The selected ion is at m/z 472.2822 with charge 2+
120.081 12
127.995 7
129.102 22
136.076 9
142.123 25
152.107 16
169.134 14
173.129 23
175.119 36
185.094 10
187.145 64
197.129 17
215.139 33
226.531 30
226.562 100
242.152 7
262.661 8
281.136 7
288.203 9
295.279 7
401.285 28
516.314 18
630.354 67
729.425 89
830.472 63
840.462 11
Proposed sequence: LTVNDLIR [high, 99%]
Modified residues: none
Error: +0.0 ppm
Share of listed intensity explained: 58%
Cleavages seen: 7 of 7
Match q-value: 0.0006
Ion assignments: [(175.119, "y1"), (187.145, "a2"), (197.129, "b2-H2O"), (215.139, "b2"), (288.203, "y2"), (401.285, "y3"), (516.314, "y4"), (630.354, "y5"), (729.425, "y6"), (830.472, "y7")]

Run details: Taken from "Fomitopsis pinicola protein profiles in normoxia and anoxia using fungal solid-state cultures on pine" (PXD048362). The sample originates from Fomitopsis pinicola. For digestion, trypsin was used. The mass spectrometer used for acquisition was Orbitrap Exploris 480.